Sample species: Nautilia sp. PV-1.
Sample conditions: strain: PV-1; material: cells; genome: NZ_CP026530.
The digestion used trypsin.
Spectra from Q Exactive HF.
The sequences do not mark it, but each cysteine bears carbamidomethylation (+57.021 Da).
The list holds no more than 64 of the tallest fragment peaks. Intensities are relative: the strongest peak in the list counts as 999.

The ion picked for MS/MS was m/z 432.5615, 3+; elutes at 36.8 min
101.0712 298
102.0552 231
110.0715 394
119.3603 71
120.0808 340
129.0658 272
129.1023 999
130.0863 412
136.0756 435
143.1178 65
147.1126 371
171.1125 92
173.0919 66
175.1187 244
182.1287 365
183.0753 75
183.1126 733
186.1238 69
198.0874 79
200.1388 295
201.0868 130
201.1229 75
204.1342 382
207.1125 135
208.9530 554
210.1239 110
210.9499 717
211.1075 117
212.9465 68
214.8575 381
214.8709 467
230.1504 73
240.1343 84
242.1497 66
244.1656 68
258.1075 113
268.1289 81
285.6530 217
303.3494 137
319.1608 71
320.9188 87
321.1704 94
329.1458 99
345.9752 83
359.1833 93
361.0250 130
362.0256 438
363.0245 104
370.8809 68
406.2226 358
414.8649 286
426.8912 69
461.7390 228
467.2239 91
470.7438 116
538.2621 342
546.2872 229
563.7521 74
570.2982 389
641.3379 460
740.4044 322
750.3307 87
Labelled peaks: 147.1126 [y1], 204.1342 [y2], 570.2982 [y6], 285.6530 [y6^2], 641.3379 [y7], 321.1704 [y7^2], 740.4044 [y8], 406.2226 [y9^2], 470.7438 [y10^2], 129.1023 [y1-18], 130.0863 [y1-17], 186.1238 [y2-18], 461.7390 [y10-18^2], 210.1239 [b2-18], 211.1075 [b2-17], 268.1289 [b3-17], 467.2239 [b5-18], 538.2621 [b6-18], 101.0712 [a1], 200.1388 [a2], 242.1497 [internal-AVA], 258.1075 [internal-GAE], 329.1458 [internal-GAEA], 102.0552 [Imm-E], 110.0715 [Imm-H]
Rank 1: QVGAEAVAHGATGK (0.99)
Modified residues: none
Molecular formula: C54H90N18O19
Precursor error: -0.2 ppm
Backbone bonds with an ion: 7 of 13
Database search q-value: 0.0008
Order not fixed by the main ion series: Q1-A4, H9-T12